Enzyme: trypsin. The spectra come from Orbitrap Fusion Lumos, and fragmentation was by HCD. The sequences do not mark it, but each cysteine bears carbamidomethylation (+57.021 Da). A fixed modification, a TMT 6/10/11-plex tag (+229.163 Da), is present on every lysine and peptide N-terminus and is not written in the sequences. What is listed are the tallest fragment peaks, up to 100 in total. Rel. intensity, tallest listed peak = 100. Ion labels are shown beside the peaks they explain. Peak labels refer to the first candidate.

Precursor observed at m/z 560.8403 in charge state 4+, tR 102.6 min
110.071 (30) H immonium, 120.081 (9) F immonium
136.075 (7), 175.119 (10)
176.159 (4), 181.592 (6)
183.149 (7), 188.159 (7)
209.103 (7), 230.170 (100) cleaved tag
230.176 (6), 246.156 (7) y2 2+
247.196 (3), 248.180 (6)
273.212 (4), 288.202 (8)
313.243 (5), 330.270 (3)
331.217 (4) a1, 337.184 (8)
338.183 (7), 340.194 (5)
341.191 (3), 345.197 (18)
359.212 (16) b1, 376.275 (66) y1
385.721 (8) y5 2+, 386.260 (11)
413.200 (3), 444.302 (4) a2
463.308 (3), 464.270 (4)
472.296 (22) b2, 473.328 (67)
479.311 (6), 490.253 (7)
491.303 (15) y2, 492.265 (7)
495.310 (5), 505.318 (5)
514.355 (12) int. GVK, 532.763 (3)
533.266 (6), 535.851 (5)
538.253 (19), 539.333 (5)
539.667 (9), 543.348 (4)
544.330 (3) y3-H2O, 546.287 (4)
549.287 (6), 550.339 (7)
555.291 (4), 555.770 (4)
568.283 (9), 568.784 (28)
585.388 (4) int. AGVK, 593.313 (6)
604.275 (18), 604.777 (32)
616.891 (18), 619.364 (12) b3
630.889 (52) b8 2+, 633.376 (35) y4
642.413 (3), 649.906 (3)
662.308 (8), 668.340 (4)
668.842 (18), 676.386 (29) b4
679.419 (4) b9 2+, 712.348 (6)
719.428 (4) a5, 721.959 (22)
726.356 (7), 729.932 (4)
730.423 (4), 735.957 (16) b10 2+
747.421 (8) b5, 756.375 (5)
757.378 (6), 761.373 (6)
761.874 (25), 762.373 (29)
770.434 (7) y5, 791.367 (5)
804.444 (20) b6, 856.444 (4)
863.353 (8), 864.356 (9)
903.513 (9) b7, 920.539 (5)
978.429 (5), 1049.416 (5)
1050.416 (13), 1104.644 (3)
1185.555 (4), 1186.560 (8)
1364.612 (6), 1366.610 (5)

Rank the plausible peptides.
ELFGAGVKPIHAADK (firm, 99%)

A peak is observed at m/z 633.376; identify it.
The ion at m/z 633.376 is y4, corresponding to the last 4 residues (AADK), charge 1+.

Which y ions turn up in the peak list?
y1, y2, y4 and y5.

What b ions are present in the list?
b1, b2, b3, b4, b5, b6, b7, b8, b9 and b10.

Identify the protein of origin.
poly(A)-specific ribonuclease (CNOT6L, A0A4X1SVR3), residues 470 to 484.